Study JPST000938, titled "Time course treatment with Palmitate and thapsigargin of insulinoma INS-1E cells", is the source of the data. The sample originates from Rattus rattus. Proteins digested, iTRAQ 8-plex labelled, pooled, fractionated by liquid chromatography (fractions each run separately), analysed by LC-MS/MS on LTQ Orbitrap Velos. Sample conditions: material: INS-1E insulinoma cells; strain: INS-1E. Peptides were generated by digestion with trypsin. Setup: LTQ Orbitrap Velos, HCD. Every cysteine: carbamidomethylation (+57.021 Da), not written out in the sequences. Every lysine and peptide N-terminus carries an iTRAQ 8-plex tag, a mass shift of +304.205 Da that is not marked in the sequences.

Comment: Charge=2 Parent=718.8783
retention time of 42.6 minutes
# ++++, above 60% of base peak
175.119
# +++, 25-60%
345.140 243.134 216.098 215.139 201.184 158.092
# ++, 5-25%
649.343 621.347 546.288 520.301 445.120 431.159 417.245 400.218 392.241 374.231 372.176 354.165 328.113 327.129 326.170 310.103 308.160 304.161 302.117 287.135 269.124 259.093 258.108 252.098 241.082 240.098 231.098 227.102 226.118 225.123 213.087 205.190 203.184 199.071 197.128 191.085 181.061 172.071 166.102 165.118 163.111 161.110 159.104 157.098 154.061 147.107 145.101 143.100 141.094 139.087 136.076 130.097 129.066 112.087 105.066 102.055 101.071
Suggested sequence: SQEIEELER
Estimated probability: 99%
Mods: only the fixed ones; Elemental formula: C53[13C]7H101N16[15N]O23; Calculated mass: 1435.7461 Da; Precursor mass error: -2.8 ppm; Source protein: Cap binding complex dependent translation initiation factor (Ctif, D3ZD47); Location: 18-26; Observed mass: 1435.742 Da; Order not fixed by the main ion series: I4-E5
Interpreted peaks: 101.071 Imm-Q; 102.055 Imm-E; 112.087 Imm-R-NH3; 158.092 y1-NH3+; 175.119 y1+; 287.135 y2-NH3+; 304.161 y2+; 354.165 internal EIE-H2O; 372.176 internal EIE; 392.241 b1+; 400.218 y3-NH3+; 417.245 y3+; 520.301 b2+; 546.288 y4+; 621.347 a3+; 649.343 b3+